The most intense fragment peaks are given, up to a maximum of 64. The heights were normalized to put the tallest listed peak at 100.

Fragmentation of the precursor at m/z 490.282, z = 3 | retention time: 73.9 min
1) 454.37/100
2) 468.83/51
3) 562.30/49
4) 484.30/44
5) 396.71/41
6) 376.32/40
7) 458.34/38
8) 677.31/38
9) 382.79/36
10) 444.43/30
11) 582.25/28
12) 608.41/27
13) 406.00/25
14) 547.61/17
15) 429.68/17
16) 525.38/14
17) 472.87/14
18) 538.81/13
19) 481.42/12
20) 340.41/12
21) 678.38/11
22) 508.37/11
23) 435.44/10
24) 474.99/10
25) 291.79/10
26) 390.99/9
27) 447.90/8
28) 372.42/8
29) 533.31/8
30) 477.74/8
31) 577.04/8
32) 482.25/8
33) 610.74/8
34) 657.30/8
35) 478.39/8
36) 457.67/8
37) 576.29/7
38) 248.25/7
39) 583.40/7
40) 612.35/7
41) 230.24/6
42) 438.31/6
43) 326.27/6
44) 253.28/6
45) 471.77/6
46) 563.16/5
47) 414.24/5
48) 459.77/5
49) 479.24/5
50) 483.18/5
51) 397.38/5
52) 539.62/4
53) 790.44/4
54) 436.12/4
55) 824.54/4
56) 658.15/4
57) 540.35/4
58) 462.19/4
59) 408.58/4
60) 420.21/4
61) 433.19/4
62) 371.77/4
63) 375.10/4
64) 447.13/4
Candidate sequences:
#1 [TMT6plex]-SHAGPLDWK[TMT6plex] | 99%
Elemental formula: C62[13C]8H107N15[15N]2O17 | Calculated mass: 1467.8240 Da | Cleavages seen: 8 of 8 | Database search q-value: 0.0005 | From protein: Sec16 Sec23-binding domain-containing protein (PAPYR_5208, A0ABQ8ULS4) | Protein positions: 597-605 | Organism: Paratrimastix pyriformis | Measured neutral mass: 1467.824 Da | Order taken from the database: none
What each peak is: b4++ 291.79, b5++ 340.41, y1 376.32, b6++ 396.71, y5-H2O++ 435.44, y5++ 444.43, b7++ or b2 454.37, y6++ 472.87, prec-H2O+++ 484.30, y7++ 508.37, b3 525.38, b8++ 547.61, y2 562.30, y2 iso1 563.16, y8++ 577.04, b4 582.25, b4 iso1 583.40, y3 677.31, y3 iso1 678.38, y4 790.44

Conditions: The sample derives from Paratrimastix pyriformis. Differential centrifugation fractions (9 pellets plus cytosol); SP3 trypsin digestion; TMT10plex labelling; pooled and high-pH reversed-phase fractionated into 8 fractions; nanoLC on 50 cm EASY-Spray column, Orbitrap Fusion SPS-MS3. Experimental condition: material: cells; tmt channels: differential centrifugation subcellular fractions (LOPIT). Protein digestion was performed with trypsin. Spectra from Orbitrap Fusion, fragmentation method CID. The fragment scans are low resolution (about ±0.5 m/z).